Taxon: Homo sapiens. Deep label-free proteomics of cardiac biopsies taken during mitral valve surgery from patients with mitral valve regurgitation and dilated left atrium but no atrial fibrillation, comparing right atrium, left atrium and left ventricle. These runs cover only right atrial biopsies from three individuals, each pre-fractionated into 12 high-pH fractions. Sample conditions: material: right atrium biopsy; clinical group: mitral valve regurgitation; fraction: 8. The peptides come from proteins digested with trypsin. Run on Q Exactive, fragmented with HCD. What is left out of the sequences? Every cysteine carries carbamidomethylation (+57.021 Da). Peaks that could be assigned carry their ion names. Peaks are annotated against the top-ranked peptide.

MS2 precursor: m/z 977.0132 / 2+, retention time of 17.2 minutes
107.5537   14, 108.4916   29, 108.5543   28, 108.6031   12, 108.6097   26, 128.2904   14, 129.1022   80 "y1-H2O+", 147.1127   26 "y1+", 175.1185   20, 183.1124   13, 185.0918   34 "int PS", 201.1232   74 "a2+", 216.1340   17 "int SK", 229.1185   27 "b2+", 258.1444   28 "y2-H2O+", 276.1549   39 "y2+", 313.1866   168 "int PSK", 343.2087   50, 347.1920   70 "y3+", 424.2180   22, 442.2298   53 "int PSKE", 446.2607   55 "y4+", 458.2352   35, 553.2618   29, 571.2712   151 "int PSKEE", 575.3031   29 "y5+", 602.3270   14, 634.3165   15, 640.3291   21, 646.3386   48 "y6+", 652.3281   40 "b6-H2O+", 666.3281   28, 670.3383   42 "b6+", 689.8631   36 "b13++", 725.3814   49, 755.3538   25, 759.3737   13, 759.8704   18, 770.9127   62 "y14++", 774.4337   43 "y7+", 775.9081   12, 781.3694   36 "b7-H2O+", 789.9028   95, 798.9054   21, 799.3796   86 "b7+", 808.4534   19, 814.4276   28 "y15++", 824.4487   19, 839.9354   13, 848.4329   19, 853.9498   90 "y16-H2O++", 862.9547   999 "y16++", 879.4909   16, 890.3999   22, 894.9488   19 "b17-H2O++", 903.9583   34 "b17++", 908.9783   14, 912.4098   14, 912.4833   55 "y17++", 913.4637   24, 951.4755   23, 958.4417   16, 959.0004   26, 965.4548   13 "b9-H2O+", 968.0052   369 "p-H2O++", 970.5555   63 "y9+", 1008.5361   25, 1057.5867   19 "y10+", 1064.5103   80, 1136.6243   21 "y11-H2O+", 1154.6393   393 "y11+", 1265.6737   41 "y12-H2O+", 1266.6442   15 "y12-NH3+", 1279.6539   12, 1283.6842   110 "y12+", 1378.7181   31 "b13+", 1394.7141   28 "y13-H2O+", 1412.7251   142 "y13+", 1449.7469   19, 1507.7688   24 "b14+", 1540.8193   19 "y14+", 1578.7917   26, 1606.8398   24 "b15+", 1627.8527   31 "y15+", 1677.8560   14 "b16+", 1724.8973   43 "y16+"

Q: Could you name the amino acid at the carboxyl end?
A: It is lysine (K).

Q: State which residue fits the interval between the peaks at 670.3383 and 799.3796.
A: A residue mass of 129.0426, that of glutamate (E), matches the observed gap of 129.0413.

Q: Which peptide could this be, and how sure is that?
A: EVPSKEEPSPVKAEVAEK, 0.99

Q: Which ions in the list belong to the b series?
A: b2, b6, b7, b13, b14, b15, b16 and b17.

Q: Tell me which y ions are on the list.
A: y1, y2, y3, y4, y5, y6, y7, y9, y10, y11, y12, y13, y14, y15, y16 and y17.

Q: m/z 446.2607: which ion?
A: The peak at m/z 446.2607 belongs to y4+, i.e. the last 4 residues (VAEK), charge 1+.

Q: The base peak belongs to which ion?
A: The signal at m/z 862.9547 is annotated y16++: the last 16 residues (PSKEEPSPVKAEVAEK), charge 2+.